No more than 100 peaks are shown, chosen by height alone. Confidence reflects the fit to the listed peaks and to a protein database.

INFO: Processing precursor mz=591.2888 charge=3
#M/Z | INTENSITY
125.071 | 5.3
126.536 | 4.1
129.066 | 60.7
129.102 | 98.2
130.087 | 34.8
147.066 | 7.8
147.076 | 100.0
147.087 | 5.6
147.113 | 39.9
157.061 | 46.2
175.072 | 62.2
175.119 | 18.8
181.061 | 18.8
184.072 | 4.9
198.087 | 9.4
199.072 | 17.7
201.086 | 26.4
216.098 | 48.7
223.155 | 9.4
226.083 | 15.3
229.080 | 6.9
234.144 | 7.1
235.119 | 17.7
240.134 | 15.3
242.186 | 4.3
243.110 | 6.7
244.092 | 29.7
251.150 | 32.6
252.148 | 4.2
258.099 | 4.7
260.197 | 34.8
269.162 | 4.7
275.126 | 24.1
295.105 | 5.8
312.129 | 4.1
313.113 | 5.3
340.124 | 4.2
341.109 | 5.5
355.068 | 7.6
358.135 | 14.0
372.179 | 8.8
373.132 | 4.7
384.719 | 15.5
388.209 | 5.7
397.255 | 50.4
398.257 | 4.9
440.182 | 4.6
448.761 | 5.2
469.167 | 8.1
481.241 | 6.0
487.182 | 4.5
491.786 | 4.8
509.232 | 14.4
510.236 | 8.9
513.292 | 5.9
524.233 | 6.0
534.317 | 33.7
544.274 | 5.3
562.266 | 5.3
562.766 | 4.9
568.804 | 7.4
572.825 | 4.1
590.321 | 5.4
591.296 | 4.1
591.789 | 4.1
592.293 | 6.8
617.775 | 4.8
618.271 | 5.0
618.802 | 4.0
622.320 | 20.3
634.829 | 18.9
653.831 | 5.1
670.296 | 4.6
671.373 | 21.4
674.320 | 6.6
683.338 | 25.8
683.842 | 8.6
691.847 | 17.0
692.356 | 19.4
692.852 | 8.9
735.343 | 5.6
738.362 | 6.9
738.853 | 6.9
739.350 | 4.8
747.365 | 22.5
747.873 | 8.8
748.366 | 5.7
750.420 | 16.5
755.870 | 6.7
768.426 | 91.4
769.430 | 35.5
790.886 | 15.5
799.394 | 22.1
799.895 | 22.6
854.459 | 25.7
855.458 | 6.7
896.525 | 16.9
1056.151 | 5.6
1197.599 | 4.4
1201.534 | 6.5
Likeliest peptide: SSSQNNEEKPHHHLK, 0.99
Elemental formula: C73H114N26O26 | Theoretical neutral mass: 1770.8398 Da | Precursor mass error: +2.7 ppm | Intensity explained: 69% | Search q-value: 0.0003 | From protein: WD repeat-containing protein YMR102C (YMR102C, Q03177) | Position in protein: 540-554 | Species: Saccharomyces cerevisiae | Measured neutral mass: 1770.845 Da | Residues whose order the peaks leave open: N6-E7
Annotation:
mz,ion
129.10,y1-H2O
130.09,y1-NH3
147.08,a2
147.11,y1
157.06,b2-H2O
175.07,b2
198.09,int. SQ-H2O
216.10,int. SQ
223.16,int. HL-CO
235.12,int. PH
242.19,y2-H2O
243.11,int. QN
244.09,b3-H2O
251.15,int. HL
260.20,y2
275.13,int. HH
340.12,int. NNE-H2O
358.14,int. NNE
372.18,int. PHH
373.13,b4-NH3
384.72,y6²⁺
388.21,int. HHL
397.26,y3
398.26,y3+i
448.76,y7²⁺
487.18,b5-NH3
513.29,y8²⁺
534.32,y4
568.80,y9-H2O²⁺
622.32,int. PHHHL
634.83,y10²⁺
671.37,y5
683.34,y11-NH3²⁺
683.84,y11-NH3²⁺+i
691.85,y11²⁺
747.37,y12-NH3²⁺
747.87,y12-NH3²⁺+i
755.87,y12²⁺
768.43,y6
769.43,y6+i
790.89,y13-NH3²⁺
799.39,y13²⁺
799.90,y13²⁺+i
896.53,y7

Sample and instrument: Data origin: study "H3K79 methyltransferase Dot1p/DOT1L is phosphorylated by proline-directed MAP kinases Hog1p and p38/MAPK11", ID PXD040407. The biological source of the sample is Saccharomyces cerevisiae. Recorded for this sample: material: purified Dot1p protein (gel band). The protease here was trypsin. Analysis was carried out on Q Exactive HF.